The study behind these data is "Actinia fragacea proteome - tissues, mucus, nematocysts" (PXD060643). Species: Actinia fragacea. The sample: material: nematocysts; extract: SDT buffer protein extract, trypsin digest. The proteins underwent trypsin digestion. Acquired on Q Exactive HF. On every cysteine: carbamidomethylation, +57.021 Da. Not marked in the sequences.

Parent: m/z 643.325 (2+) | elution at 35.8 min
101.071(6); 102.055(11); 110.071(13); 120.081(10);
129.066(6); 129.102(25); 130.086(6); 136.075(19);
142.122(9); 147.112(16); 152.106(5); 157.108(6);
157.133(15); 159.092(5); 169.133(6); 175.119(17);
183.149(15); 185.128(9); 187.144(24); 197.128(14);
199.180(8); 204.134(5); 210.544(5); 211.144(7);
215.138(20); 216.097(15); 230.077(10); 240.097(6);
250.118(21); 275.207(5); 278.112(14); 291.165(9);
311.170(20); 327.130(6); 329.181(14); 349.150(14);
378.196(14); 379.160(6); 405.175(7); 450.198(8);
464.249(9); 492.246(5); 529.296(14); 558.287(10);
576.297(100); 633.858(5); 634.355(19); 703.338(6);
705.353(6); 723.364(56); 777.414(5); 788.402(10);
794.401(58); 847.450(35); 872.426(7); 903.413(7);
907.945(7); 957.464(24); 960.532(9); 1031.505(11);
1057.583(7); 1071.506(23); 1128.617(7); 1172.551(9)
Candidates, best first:
1. LTNYAFPTSSGK	99%
Explained intensity: 64%
From protein: phosphatidylinositol-3,5-bisphosphate 3-phosphatase (LOC116307419, A0A6P8J1X9)
Location: 137-148
Neutral mass: 1284.635 Da
Order not fixed by the main ion series: P7-T8
Fragment ions: 147.112: y1 | 204.134: y2 | 291.165: y3 | 378.196: y4 | 576.297: y6 | 723.364: y7 | 794.401: y8 | 957.464: y9 | 1071.506: y10 | 1172.551: y11 | 215.138: b2 | 329.181: b3 | 492.246: b4 | 129.102: y1-H2O | 130.086: y1-NH3 | 558.287: y6-H2O | 705.353: y7-H2O | 197.128: b2-H2O | 311.170: b3-H2O | 187.144: a2 | 464.249: a4 | 216.097: int(TN) | 250.118: int(NY-CO) | 278.112: int(NY) | 349.150: int(NYA) | 379.160: int(TNY) | 450.198: int(TNYA) | 120.081: immonium F | 136.075: immonium Y